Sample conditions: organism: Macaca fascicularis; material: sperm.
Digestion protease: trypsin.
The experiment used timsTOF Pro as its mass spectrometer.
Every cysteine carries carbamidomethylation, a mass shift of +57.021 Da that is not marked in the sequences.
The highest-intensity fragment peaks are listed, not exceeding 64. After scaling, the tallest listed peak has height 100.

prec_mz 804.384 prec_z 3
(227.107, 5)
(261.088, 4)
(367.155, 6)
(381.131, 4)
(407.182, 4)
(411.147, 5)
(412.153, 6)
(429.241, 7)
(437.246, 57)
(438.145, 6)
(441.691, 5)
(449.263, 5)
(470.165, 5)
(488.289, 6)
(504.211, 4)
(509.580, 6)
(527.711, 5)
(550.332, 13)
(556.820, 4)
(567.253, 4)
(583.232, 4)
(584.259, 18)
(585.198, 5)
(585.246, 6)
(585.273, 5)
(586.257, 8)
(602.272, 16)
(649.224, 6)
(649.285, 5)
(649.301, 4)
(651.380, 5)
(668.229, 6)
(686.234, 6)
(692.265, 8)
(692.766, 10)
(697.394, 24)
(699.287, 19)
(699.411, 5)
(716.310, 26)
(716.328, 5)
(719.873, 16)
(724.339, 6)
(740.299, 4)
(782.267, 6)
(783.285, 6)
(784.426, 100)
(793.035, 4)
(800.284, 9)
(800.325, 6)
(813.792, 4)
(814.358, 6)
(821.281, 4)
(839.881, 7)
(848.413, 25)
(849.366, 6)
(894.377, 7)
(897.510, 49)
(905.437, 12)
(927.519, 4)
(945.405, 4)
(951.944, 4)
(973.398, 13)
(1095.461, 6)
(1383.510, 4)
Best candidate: ATENSVNPCPDDTLISFLPLAH
ID confidence: 90%
Mods: only the fixed ones | Elemental formula: C105H163N27O36S | Monoisotopic mass: 2410.1475 Da | Backbone bonds with an ion: 9 of 21 | Termini: one end was not made by the enzyme | Order taken from the database: A1-V6, P8-C9, P10-L14, P19-L20, A21-H22
Explained peaks:
ion	m/z
y2	227.11
y4	437.25
y8 2+	449.26
internal PCPD	470.17
y5	550.33
b6-H2O	584.26
b6-NH3	585.25
b6	602.27
internal PCPDDT	686.23
y6	697.39
b7-NH3	699.29
b7	716.31
y13 2+	719.87
y7	784.43
y15 2+	848.41
y8	897.51
y16 2+	905.44
a9	945.41
b9	973.40